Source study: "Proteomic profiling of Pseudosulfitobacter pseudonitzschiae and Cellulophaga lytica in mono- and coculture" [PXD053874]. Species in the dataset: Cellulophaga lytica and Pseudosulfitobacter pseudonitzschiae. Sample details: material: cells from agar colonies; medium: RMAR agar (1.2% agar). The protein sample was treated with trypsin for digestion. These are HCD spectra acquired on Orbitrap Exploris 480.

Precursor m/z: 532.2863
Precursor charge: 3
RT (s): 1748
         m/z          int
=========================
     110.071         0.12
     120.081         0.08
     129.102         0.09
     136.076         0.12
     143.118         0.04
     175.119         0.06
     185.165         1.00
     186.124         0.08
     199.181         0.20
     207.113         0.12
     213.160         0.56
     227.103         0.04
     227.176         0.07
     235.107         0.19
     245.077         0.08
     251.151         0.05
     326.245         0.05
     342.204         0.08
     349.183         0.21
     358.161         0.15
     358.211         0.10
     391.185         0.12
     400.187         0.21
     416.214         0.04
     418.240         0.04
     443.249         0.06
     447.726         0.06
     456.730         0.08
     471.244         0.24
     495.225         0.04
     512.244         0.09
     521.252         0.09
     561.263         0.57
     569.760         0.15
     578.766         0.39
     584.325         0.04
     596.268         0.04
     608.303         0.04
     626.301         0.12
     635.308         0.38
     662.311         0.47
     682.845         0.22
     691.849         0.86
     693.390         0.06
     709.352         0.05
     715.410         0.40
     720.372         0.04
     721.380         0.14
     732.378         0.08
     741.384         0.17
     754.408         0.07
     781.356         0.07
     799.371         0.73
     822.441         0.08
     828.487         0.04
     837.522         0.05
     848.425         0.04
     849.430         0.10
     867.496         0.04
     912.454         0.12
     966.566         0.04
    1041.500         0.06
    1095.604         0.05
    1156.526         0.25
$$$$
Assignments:
110.07,imm. H
175.12,y1
185.17,a2
199.18,LI-CO internal
213.16,b2
227.18,LI internal
245.08,DE internal
251.15,IH internal
326.25,b3
342.20,LID internal
349.18,y3
358.16,IDE internal
391.19,y7-H2O++
400.19,y7++
447.73,y8-H2O++
456.73,y8++
471.24,LIDE internal
512.24,y9-H2O++
521.25,y9++
561.26,y5
569.76,y10-H2O++
578.77,y10++
626.30,y11-H2O++
635.31,y11++
662.31,y6
682.85,y12-H2O++
691.85,y12++
732.38,y13-H2O++
741.38,y13++
781.36,y7-H2O
799.37,y7
912.45,y8
1041.50,y9
1156.53,y10
Top hit: IVLIDEIHTPDSSR
Chance of being right: 99%
Other contenders: none
PTMs: none
Theoretical neutral mass: 1593.8362 Da
Backbone bonds with an ion: 11 of 13
Protein's organism: Cellulophaga lytica
Observed mass: 1593.837 Da
Order not shown by the fragments: P10-D11